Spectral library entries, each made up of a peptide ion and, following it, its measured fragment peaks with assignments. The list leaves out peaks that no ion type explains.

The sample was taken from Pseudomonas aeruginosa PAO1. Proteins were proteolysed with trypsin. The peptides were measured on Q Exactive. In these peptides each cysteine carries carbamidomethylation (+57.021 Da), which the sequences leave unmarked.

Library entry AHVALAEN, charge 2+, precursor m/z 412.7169
peak(72.081, 538) (Imm-V)
peak(84.045, 153) (Imm-E-H2O)
peak(86.097, 460) (Imm-L/I)
peak(87.056, 229) (Imm-N)
peak(102.055, 264) (Imm-E)
peak(110.072, 152) (Imm-H)
peak(133.061, 999) (y1)
peak(181.108, 34) (a2)
peak(209.104, 249) (b2)
peak(244.093, 129) (y2-H2O)
peak(245.075, 43) (y2-NH3)
peak(308.173, 290) (b3)
peak(379.209, 307) (b4)
peak(464.300, 58) (a5)
peak(492.294, 214) (b5)
peak(563.331, 178) (b6)
Conf.: 99%

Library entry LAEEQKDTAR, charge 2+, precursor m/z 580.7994
peak(86.097, 510) (Imm-L/I)
peak(102.056, 80) (Imm-E)
peak(157.134, 591) (a2)
peak(175.119, 237) (y1)
peak(185.128, 766) (b2)
peak(201.088, 86) (internal AE)
peak(314.169, 100) (b3)
peak(347.203, 367) (y3)
peak(359.697, 86) (y6++)
peak(415.210, 444) (y7-H2O++)
peak(462.230, 333) (y4)
peak(479.731, 474) (y8-H2O++)
peak(488.740, 638) (y8++)
peak(524.259, 999) (y9++)
peak(590.325, 516) (y5)
peak(718.383, 319) (y6)
peak(847.431, 481) (y7)
peak(976.463, 419) (y8)
Conf.: 99%

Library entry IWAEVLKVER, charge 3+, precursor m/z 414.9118
peak(86.097, 999) (Imm-L/I)
peak(159.092, 162) (Imm-W)
peak(173.092, 45) (internal AE-CO)
peak(175.119, 68) (y1)
peak(201.087, 165) (internal AE)
peak(272.176, 48) (a2)
peak(300.156, 56) (internal AEV)
peak(372.243, 61) (y6++)
peak(403.231, 53) (y3)
peak(436.764, 74) (y7++)
peak(472.282, 334) (y8++)
peak(531.326, 161) (y4)
peak(565.322, 160) (y9++)
peak(644.408, 181) (y5)
peak(743.479, 132) (y6)
peak(872.515, 168) (y7)
peak(943.548, 139) (y8)
Conf.: 99%

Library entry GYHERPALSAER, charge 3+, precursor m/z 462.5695
peak(110.071, 391) (Imm-H)
peak(112.087, 50) (Imm-R-NH3)
peak(136.076, 413) (Imm-Y)
peak(158.092, 37) (y1-NH3)
peak(175.119, 233) (y1)
peak(193.097, 533) (a2)
peak(221.091, 19) (b2)
peak(223.107, 227) (y4-NH3++)
peak(286.151, 23) (y2-H2O)
peak(322.151, 19) (b5++)
peak(340.140, 93) (b3-H2O)
peak(358.148, 66) (b3)
peak(375.200, 58) (y3)
peak(389.207, 999) (y10+++)
peak(406.197, 47) (b7++)
peak(443.565, 64) (y11+++)
peak(450.255, 164) (y8++)
peak(505.770, 50) (y9-H2O++)
peak(514.779, 505) (y9++)
peak(574.793, 71) (y10-NH3++)
peak(575.310, 99) (y5)
peak(583.308, 724) (y10++)
peak(646.354, 46) (y6)
peak(743.407, 193) (y7)
Conf.: 99%